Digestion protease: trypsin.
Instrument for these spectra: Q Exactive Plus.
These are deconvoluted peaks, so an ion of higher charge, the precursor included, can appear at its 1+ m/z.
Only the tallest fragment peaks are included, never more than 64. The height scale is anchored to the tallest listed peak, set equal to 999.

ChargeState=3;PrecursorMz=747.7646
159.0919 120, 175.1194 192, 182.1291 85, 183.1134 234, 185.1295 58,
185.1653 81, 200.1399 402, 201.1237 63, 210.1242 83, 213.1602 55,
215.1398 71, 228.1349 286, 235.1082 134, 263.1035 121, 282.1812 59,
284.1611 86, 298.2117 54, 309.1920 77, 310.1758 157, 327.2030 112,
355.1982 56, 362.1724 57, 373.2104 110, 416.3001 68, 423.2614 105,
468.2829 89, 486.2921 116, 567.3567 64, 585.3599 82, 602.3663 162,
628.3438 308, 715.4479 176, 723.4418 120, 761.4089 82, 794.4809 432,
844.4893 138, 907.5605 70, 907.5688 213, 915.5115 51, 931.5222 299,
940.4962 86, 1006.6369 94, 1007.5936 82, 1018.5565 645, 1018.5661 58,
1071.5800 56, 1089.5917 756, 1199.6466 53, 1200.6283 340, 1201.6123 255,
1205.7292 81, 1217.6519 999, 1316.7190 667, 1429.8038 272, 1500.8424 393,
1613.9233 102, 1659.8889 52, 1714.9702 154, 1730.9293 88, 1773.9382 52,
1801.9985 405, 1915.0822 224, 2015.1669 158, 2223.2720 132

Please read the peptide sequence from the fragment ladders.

Precursor record: m/z 747.7646 | charge 3+ | neutral mass 2240.272 Da.

y ions read from the C-terminal end; the starting point is water plus a proton (19.018):
y1 175.1194: +156.1016 = R
y3 416.3001: +241.1807 = a gap that may be K + L/I (this step gives no order)
y 602.3663: +186.0662 = a gap that may be W, or A + D, or E + G (this step gives no order)
y 715.4479: +113.0816 = L/I
y 844.4893: +129.0414 = E
y 931.5222: +87.0329 = S
y 1018.5565: +87.0343 = S
y 1089.5917: +71.0352 = A
y 1217.6519: +128.0602 = Q
y 1316.7190: +99.0671 = V
y 1429.8038: +113.0848 = L/I
y 1500.8424: +71.0386 = A
y 1613.9233: +113.0809 = L/I
y 1714.9702: +101.0469 = T
y 1801.9985: +87.0283 = S
y 1915.0822: +113.0837 = L/I
The last y ion falls 326.20 short of MH+, which corresponds to a gap of unknown composition

b ladder, starting at 1.007 for a proton, read from the N-terminus:
b2 228.1349: +227.1276 = a gap that may be A + R, or L/I + N, or Q + V (this step gives no order)
b3 327.2030: +99.0681 = V

Sequence with mass gaps: <gap 227.1276>VLSTLALVQASSEL<gap 186.0662><gap 241.1807>R. L is written for L/I.

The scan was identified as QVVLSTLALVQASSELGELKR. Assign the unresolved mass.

The gap of 227.1276 is QV, calculated 227.127.
The gap of 186.0662 is GE, calculated 186.064.
The gap of 241.1807 is LK, calculated 241.179.
The whole peptide comes to 2240.274 Da, against 2240.272 measured.

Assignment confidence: secure
Fragment assignments:
- y1, 175.12
- int LS-H2O, 183.11
- int LA, 185.13
- int VL-CO, 185.17
- a2, 200.14
- int LS, 201.12
- b2-H2O, 210.12
- int VL, 213.16
- int TL, 215.14
- b2, 228.13
- int LAL, 298.21
- b3-H2O, 309.19
- b3-NH3, 310.18
- b3, 327.20
- int STLA, 373.21
- y3, 416.30
- b4-NH3, 423.26
- y5, 602.37
- y6, 715.45
- b7-H2O, 723.44
- b8-H2O, 794.48
- y7, 844.49
- b9-H2O, 907.56
- y8, 931.52
- b10-H2O, 1006.64
- y9, 1018.56
- y10-H2O, 1071.58
- y10, 1089.59
- y11-H2O, 1199.65
- y11-NH3, 1200.63
- b12-H2O, 1205.73
- y11, 1217.65
- y12, 1316.72
- y13, 1429.80
- y14, 1500.84
- y15, 1613.92
- y16, 1714.97
- y17, 1802.00
- y18, 1915.08